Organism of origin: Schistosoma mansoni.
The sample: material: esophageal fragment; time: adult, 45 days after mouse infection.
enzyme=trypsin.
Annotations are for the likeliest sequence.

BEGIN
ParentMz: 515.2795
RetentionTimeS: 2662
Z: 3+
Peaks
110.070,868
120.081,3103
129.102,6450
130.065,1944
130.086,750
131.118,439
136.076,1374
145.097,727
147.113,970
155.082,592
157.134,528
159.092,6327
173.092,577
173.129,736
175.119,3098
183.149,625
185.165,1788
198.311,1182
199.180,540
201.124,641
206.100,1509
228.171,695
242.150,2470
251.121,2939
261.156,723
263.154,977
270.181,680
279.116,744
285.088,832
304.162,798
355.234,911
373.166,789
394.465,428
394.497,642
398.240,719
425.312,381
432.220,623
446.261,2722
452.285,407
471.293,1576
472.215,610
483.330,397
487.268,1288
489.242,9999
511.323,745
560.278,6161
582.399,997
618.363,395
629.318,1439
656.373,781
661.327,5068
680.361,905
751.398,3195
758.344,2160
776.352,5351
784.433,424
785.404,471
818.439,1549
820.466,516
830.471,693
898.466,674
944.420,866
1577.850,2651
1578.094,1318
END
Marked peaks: 175.119 (y1); 304.162 (y2); 432.220 (y3); 489.242 (y4); 560.278 (y5); 661.327 (y6); 776.352 (y7); 228.171 (b2); 582.399 (b5); 472.215 (y4-NH3); 758.344 (y7-H2O); 944.420 (y8-H2O); 452.285 (b4-NH3); 145.097 (internal-TA-CO); 155.082 (internal-TA-H2O); 173.092 (internal-TA); 242.150 (internal-IQ); 355.234 (internal-IQI); 483.330 (internal-KIQI); 159.092 (immonium W)
Top candidate: VKIQIWDTAGQER (toss-up); alternatively VKLQIWDTAGQER (toss-up)
Measured neutral mass: 1542.817 Da